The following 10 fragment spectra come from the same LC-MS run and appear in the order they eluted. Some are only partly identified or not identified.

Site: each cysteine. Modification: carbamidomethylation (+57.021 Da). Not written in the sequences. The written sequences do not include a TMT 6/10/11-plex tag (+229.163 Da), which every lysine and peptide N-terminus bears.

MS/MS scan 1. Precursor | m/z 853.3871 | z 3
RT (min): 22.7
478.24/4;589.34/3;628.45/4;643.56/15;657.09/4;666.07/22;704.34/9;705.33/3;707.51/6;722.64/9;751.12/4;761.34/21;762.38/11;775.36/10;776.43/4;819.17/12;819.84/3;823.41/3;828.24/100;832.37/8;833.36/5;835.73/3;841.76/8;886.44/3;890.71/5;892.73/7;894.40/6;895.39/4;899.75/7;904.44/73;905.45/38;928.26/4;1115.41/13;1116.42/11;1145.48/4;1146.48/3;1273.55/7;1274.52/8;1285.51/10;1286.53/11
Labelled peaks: 478.24 (y4) | 704.34 (y6) | 761.34 (y7) | 832.37 (y8) | 1115.41 (y11) | 1285.51 (y13) | 643.56 (y13++) | 707.51 (y14++) | 828.24 (y17++) | 589.34 (b5) | 775.36 (b7) | 904.44 (b8) | 1145.48 (b11) | 1273.55 (b12) | 666.07 (b13++) | 722.64 (b14++) | 886.44 (b8-H2O) | 705.33 (y6 M+1) | 762.38 (y7 M+1) | 776.43 (b7 M+1) | 833.36 (y8 M+1) | 905.45 (b8 M+1) | 1116.42 (y11 M+1) | 1146.48 (b11 M+1)
Rank 1: SGGGTGEEPGSQGLN[-17.0265]GEAGPEDSTR (0.40)

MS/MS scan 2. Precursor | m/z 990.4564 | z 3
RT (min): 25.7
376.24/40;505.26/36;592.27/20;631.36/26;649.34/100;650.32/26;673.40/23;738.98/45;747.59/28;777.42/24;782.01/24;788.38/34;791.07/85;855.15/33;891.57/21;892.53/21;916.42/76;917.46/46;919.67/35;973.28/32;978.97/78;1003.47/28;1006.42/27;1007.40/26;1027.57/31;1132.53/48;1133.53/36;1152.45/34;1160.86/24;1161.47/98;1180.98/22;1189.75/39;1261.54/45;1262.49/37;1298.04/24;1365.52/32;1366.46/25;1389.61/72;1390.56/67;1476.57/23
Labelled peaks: 376.24 (y1) | 505.26 (y2) | 592.27 (y3) | 649.34 (y4) | 777.42 (y5) | 1007.40 (y7) | 1365.52 (y10) | 747.59 (y11++) | 791.07 (y12++) | 855.15 (y13++) | 919.67 (y14++) | 1027.57 (y16++) | 673.40 (b5) | 788.38 (b6) | 916.42 (b8) | 1003.47 (b9) | 1132.53 (b10) | 1261.54 (b11) | 1389.61 (b12) | 738.98 (b13++) | 1161.47 (b20++) | 1189.75 (b21++) | 1298.04 (b23++) | 782.01 (y12-H2O++) | 631.36 (y4-H2O or b11++) | 1180.98 (b21-H2O++ or b21-NH3++) | 1476.57 (b13 or y11-NH3) | 650.32 (y4 M+1) | 1133.53 (b10 M+1) | 1262.49 (b11 M+1) | 1366.46 (y10 M+1) | 1390.56 (b12 M+1)
Rank 1: ALTSADGASEEQSQNDEDN[+0.9840]QGSEK (0.75) / ALTSADGASEEQSQN[+0.9840]DEDNQGSEK (0.20)

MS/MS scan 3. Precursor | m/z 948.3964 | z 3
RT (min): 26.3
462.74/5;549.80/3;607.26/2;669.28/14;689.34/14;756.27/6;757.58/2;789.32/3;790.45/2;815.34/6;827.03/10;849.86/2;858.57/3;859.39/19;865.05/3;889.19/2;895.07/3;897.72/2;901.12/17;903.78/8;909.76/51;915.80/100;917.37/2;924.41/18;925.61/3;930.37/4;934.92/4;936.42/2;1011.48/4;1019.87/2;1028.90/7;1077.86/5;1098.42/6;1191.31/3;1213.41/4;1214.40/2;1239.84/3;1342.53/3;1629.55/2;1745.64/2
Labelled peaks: 669.28 (y5) | 756.27 (y6) | 924.41 (y8) | 462.74 (y8++) | 1011.48 (y9) | 1098.42 (y10) | 549.80 (y10++) | 1213.41 (y11) | 607.26 (y11++) | 1342.53 (y12) | 1629.55 (y15) | 815.34 (y15++) | 1077.86 (y19++) | 689.34 (b5) | 1745.64 (b14) | 934.92 (y17-H2O++) | 1028.90 (y19-H3PO4++) | 859.39 (b7-H3PO4) | 915.80 (p-H3PO4+++) | 925.61 (y8 M+1)
Rank 1: VSTGDTS[+79.9663]PCGTEEDSSPASPMHER (0.95)

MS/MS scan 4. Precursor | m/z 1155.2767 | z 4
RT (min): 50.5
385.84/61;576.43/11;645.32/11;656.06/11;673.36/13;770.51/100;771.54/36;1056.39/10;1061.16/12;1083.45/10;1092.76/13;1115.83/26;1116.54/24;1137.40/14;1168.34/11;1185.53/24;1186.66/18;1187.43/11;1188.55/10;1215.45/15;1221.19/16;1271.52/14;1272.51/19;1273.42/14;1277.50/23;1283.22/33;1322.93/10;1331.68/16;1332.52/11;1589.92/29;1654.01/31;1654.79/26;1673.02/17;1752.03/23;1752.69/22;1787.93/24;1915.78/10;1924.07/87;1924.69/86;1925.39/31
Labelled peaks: 576.43 (y3) | 673.36 (y4) | 770.51 (y5) | 385.84 (y5++) | 656.06 (y11++) | 1092.76 (y19++) | 1673.02 (y29++) | 1115.83 (y29+++) | 645.32 (b4) | 1056.39 (b8) | 1185.53 (b9) | 1272.51 (b10) | 1654.01 (b28++) | 1752.03 (b30++) | 1924.07 (b34++) | 1083.45 (y28+++ or y19-H2O++) | 771.54 (y5 M+1) | 1186.66 (b9 M+1) | 1273.42 (b10 M+1)
Rank 1: ASEQPENAESPDNEDGDCEETTEEAGREPVASGEPPTVK with an M+2 precursor (0.85)

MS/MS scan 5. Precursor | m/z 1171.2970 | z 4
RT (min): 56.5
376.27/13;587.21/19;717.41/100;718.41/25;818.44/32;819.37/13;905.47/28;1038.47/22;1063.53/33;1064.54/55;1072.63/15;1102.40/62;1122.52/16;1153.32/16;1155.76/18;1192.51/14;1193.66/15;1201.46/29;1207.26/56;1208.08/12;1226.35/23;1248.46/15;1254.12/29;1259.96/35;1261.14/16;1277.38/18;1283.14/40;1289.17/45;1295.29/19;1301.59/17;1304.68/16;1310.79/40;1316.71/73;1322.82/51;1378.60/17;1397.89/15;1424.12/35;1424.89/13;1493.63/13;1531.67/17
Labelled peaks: 376.27 (y1) | 717.41 (y4) | 818.44 (y5) | 905.47 (y6) | 1063.53 (y8) | 1192.51 (y9) | 1378.60 (y11) | 1493.63 (y12) | 1072.63 (b14++) | 1193.66 (b16++) | 1424.12 (b20++) | 1531.67 (b22++) | 1102.40 (b24+++) | 1207.26 (b27+++) | 1226.35 (b28+++) | 1259.96 (b29+++) | 1322.82 (b31+++) | 1304.68 (y10-NH3) | 1289.17 (b30+++ or y32+++) | 718.41 (y4 M+1) | 819.37 (y5 M+1)
Rank 1: KDDENIPM[+15.9949]ETEETHLEETTESQQN[+0.9840]GEEGTSTPEDK (0.50) / KDDENIPM[+15.9949]ETEETHLEETTESQQNGEEGTSTPEDK with an M+1 precursor (0.10) / KDDEN[+0.9840]IPM[+15.9949]ETEETHLEETTESQQNGEEGTSTPEDK (0.05)

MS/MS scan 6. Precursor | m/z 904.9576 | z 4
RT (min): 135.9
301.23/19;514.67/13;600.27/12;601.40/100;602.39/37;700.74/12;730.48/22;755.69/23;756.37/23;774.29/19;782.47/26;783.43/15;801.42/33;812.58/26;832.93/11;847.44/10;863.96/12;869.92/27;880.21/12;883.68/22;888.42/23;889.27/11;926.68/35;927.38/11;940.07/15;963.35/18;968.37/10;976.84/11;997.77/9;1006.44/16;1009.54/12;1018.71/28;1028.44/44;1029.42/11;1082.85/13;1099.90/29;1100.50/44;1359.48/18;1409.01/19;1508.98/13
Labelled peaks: 601.40 (y3) | 301.23 (y3++) | 730.48 (y4) | 801.42 (y5) | 782.47 (y12++) | 832.93 (y13++) | 940.07 (y15++) | 997.77 (y16++) | 1082.85 (y18++) | 927.38 (b7) | 1028.44 (b8) | 869.92 (b15++) | 926.68 (b16++) | 976.84 (b17++) | 1359.48 (b24++) | 1409.01 (b25++) | 1508.98 (b27++) | 1018.71 (b18-H2O++) | 1100.50 (b19-H2O++) | 812.58 (b6 or b14++) | 883.68 (y14++ or y6-NH3) | 602.39 (y3 M+1) | 1029.42 (b8 M+1)
Rank 1: TAQQN[-17.0265]GDTPEAQGLDITTYGESNLVAEPQK (0.35)

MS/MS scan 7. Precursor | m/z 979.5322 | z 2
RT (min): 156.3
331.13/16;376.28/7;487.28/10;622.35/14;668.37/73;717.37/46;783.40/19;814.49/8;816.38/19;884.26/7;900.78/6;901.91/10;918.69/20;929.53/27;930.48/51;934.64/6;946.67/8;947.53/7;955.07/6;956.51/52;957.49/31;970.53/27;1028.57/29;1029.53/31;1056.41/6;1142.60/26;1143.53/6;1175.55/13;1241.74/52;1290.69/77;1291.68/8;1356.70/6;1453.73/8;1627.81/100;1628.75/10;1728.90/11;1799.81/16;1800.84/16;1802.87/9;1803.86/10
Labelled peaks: 376.28 (y1) | 668.37 (y3) | 783.40 (y4) | 930.48 (y5) | 1029.53 (y6) | 1142.60 (y7) | 1241.74 (y8) | 1356.70 (y9) | 1627.81 (y12) | 814.49 (y12++) | 331.13 (b1) | 717.37 (b5) | 816.38 (b6) | 929.53 (b7) | 1028.57 (b8) | 1175.55 (b9) | 1290.69 (b10) | 1453.73 (b11) | 487.28 (a3 or y2-H2O) | 970.53 (p-H2O++) | 1143.53 (y7 M+1) | 1291.68 (b10 M+1) | 1628.75 (y12 M+1)
Rank 1: TPSSDVLVFDYT[+27.9949]K (0.90)

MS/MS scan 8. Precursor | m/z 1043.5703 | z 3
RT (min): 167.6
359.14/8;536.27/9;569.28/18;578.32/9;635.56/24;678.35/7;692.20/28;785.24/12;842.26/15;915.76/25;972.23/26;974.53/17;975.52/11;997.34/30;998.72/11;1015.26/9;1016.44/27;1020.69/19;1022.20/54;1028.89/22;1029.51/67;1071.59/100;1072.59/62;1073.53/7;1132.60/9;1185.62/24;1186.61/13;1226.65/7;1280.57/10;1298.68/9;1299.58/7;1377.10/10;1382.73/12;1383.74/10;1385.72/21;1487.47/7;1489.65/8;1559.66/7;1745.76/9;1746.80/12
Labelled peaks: 578.32 (y3) | 974.53 (y7) | 1071.59 (y8) | 536.27 (y8++) | 1185.62 (y9) | 1298.68 (y10) | 1746.80 (y13) | 1280.57 (y20++) | 1385.72 (y22++) | 359.14 (b1) | 569.28 (b3) | 1132.60 (b8) | 635.56 (b9++) | 1382.73 (b10) | 692.20 (b10++) | 785.24 (b11++) | 842.26 (b12++) | 915.76 (b13++) | 972.23 (b14++) | 1029.51 (b15++) | 1226.65 (b19++) | 1020.69 (b15-H2O++) | 975.52 (y7 M+1) | 1072.59 (y8 M+1) | 1186.61 (y9 M+1) | 1299.58 (y10 M+1) | 1383.74 (b10 M+1)
Rank 1: EPLPPIQQHIWN[+0.9840]M[+15.9949]LNPPAEVTTK (0.50) / EPLPPIQQHIWNM[+15.9949]LN[+0.9840]PPAEVTTK (0.30)

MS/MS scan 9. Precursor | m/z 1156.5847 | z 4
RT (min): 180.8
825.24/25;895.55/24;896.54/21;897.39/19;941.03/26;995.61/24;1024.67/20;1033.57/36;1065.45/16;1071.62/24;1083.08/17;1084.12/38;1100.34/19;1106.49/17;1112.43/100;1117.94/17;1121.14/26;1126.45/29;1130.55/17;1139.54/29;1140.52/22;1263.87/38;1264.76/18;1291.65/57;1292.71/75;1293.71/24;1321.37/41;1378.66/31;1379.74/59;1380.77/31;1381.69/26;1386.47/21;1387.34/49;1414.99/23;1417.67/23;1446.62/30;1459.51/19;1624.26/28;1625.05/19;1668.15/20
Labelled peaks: no assignments
Rank 1: unassigned

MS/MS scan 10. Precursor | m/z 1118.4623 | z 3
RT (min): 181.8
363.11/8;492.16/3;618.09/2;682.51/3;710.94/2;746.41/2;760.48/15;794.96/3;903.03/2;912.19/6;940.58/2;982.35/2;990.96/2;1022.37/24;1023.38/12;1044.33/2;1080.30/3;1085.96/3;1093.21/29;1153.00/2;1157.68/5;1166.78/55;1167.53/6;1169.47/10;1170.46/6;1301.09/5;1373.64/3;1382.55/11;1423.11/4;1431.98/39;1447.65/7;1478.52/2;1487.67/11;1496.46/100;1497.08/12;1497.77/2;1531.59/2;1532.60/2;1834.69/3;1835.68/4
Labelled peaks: 363.11 (y3) | 492.16 (y4) | 1022.37 (y9) | 1169.47 (y10) | 1373.64 (y12) | 1531.59 (y14) | 1834.69 (y17) | 682.51 (b8++) | 760.48 (b10++) | 912.19 (b13++) | 990.96 (b15++) | 1093.21 (b17++) | 1166.78 (b18++) | 1382.55 (b22++) | 1431.98 (b23++) | 1496.46 (b24++) | 1157.68 (b18-H2O++) | 1023.38 (y9 M+1) | 1170.46 (y10 M+1) | 1532.60 (y14 M+1) | 1835.68 (y17 M+1)
Rank 1: RY[+79.9663]SDGWCEGVSSEGTGFFPGNYVEPSC (0.75) / RYS[+79.9663]DGWCEGVSSEGTGFFPGNYVEPSC (0.10)

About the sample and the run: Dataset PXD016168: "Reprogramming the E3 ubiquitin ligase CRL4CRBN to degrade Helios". The sample comes from Homo sapiens. Sample details: run type: fraction series; strain: Jurkat; material: cells; health: T-cell acute lymphoblastic leukemia cell line; time: 4 hours; tmt channels: vehicle (DMSO) x3, ALV1 1 µM, ALV2 1 µM; fraction: 1. Cleavage enzyme: trypsin. Mass spectrometer: Orbitrap Fusion Lumos. Fragmentation method: CID. Fragment tolerance: 0.5 m/z.